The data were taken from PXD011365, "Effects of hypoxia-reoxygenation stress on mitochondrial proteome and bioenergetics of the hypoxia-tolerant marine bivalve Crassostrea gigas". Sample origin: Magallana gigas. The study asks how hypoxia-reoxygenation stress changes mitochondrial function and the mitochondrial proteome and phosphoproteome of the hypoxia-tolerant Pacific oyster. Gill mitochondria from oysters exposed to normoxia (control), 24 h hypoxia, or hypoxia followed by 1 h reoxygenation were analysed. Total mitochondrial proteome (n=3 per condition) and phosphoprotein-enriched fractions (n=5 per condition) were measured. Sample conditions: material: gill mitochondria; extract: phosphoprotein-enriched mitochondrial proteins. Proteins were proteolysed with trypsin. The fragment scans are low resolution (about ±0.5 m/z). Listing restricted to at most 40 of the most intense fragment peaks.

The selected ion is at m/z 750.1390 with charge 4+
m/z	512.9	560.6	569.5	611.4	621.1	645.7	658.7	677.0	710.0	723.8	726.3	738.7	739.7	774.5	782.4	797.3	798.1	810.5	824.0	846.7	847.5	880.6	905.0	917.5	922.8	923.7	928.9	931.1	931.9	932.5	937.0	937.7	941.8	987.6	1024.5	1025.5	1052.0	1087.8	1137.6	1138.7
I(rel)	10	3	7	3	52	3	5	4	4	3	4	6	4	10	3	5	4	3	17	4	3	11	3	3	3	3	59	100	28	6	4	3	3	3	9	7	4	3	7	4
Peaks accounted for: b10++ (512.9); y18+++ (621.1); b8 (782.4); y27+++ (928.9); y18++ (931.1); y19++ (987.6); b10 (1024.5); b10 iso1 (1025.5); y20++ (1052.0); b11 (1137.6); b11 iso1 (1138.7)
Peptide matches:
  TLASKPALLEIPAVAEFSTGEVMGHSADR | 90%
Calculated mass: 2996.5277 Da | Error: -0.3 ppm | Explained intensity: 62% | Measured neutral mass: 2996.527 Da | Residues the ladder does not order: T1-L2, A3-L8, P12-R29